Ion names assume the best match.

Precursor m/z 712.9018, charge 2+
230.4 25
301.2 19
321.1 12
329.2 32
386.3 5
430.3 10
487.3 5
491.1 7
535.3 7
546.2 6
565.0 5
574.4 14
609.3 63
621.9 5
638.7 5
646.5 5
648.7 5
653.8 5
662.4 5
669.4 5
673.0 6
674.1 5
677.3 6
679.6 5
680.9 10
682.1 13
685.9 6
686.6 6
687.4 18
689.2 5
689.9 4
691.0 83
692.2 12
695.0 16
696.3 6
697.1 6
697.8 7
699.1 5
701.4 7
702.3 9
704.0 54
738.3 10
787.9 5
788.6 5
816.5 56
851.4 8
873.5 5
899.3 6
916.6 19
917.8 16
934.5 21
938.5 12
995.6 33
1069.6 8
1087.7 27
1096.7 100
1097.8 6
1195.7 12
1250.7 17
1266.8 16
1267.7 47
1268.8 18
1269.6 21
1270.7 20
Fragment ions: 609.3 y_4 | 738.3 y_5 +E | 851.4 y_6 +L | 938.5 y_7 +S | 995.6 y_8 +G | 1096.7 y_9 +T | 329.2 b_1 +(tmt)-V | 430.3 b_2 +T | 487.3 b_3 +G | 574.4 b_4 +S | 687.4 b_5 +L | 816.5 b_6 +E | 1087.7 b_8 +TK(ac) | 1250.7 b_9 +Y | 321.1 y_2-NH3 | 669.4 b_5-H2O | 1069.6 b_8-H2O | 301.2 a_1 | 704.0 prec-H2O++ | 1097.8 y_9 M+1
Possible identities:
1. (tmt)-VTGSLETK(ac)YR: firm
Mods: a TMT 6/10/11-plex tag on the N-terminus and acetylation on K8; Elemental formula: C60[13C]4H106N15[15N]O20; Explained intensity: 50%; Backbone bonds with an ion: 8 of 9; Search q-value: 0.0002; Source protein: Non-selective voltage-gated ion channel VDAC1 (VDAC1, P21796); Taxon: Homo sapiens; Measured neutral mass: 1423.789 Da; Stretches of unproven order: T7-K8

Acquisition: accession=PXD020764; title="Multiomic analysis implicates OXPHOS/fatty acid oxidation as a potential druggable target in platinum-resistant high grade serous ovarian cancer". Sampled organism(s): Homo sapiens. The sample: material: cells; health: high grade serous ovarian cancer; extract: acetyl-lysine peptide enrichment (acetylome); multiplexed conditions: cell line pairs (platinum-sensitive and resistant), carboplatin 8 h, 24 h or vehicle, plus bridge channel. Proteolysis was carried out with trypsin. Instrument: Orbitrap Fusion (fragmentation by CID). The fragment scans are low resolution (about ±0.5 m/z).